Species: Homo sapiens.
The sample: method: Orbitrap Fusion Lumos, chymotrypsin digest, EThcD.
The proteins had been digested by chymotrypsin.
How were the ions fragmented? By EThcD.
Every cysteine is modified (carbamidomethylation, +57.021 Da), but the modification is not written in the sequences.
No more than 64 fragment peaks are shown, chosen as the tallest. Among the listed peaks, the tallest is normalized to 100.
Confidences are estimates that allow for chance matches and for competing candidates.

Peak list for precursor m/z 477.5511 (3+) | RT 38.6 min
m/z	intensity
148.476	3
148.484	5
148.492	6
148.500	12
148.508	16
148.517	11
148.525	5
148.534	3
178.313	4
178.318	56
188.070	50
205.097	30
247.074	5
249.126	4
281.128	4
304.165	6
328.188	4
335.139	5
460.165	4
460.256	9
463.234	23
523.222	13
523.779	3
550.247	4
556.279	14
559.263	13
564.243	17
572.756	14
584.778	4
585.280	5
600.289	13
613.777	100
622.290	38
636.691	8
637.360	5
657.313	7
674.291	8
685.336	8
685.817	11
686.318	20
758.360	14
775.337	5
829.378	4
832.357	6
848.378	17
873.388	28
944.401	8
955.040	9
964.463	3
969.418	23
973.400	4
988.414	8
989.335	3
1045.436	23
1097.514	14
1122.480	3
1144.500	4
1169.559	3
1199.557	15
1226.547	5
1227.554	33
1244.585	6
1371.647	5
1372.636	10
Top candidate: DMAKHGTDDGVVW, probability 0.99
Modifications: none; Theoretical neutral mass: 1429.6296 Da; Error: +1.3 ppm; Explained intensity: 56%; Cleavages seen: 11 of 12; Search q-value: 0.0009; Protein match: Fibrinogen beta chain (FGB, P02675); Taxon: Homo sapiens; Order not fixed by the main ion series: D1-M2
Fragment matches: 613.777 [b12++], 622.290 [c12++], 205.097 [y1], 873.388 [c8], 1045.436 [c10], 463.234 [c4], 969.418 [z9], 848.378 [y8], 564.243 [b11++], 1097.514 [z10], 572.756 [c11++], 758.360 [c7], 600.289 [c5], 523.222 [c10++], 559.263 [z5], 460.256 [y4], 988.414 [c9], 674.291 [z6], 657.313 [c6], 304.165 [y2], 832.357 [z8], 585.280 [z11++ iso1], 1226.547 [b12], 775.337 [z7], 247.074 [b2], 335.139 [c3], 1144.500 [c11], 584.778 [z11++], 1169.559 [z11+H]